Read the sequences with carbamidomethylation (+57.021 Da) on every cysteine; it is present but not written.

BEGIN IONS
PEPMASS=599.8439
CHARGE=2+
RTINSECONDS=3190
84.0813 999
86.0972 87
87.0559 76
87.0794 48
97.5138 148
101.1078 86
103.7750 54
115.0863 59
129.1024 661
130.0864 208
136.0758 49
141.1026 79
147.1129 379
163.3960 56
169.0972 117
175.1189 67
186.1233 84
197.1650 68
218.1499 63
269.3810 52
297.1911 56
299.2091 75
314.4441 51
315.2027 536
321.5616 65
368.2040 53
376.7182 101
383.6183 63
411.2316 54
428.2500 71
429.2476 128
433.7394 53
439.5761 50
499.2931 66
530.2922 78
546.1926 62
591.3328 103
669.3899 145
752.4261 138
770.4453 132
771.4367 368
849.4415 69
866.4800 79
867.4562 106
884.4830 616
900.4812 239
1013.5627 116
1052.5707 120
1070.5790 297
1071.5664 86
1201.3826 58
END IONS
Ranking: {"KGLEGLATNPAK": "99%"}
Mods: none
Formula: C52H91N15O17
Calculated mass: 1197.6717 Da
Explained intensity: 83%
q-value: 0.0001
Annotation: 84.0813 -> imm K-17, 86.0972 -> imm L/I, 87.0559 -> imm N, 101.1078 -> a1, 129.1024 -> y1-18, 130.0864 -> y1-17, 147.1129 -> y1, 169.0972 -> b2-17, 186.1233 -> b2, 218.1499 -> y2, 297.1911 -> y3-18, 299.2091 -> b3, 315.2027 -> y3, 376.7182 -> b8-18^2+, 411.2316 -> y4-18, 428.2500 -> b4, 429.2476 -> y4, 433.7394 -> b9-18^2+, 530.2922 -> y5, 591.3328 -> parent-17^2+, 669.3899 -> b7, 752.4261 -> b8-18, 770.4453 -> b8, 771.4367 -> y8, 866.4800 -> b9-18, 867.4562 -> b9-17, 884.4830 -> b9, 900.4812 -> y9, 1013.5627 -> y10, 1052.5707 -> b11, 1070.5790 -> y11

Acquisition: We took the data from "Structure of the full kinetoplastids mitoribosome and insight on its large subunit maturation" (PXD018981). Species in the dataset: Leishmania tarentolae and Trypanosoma cruzi cruzi. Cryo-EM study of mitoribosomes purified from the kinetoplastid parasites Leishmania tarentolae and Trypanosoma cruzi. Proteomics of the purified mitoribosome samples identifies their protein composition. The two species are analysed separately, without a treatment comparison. The enzyme used for digestion was trypsin. Analysis was carried out on Q Exactive.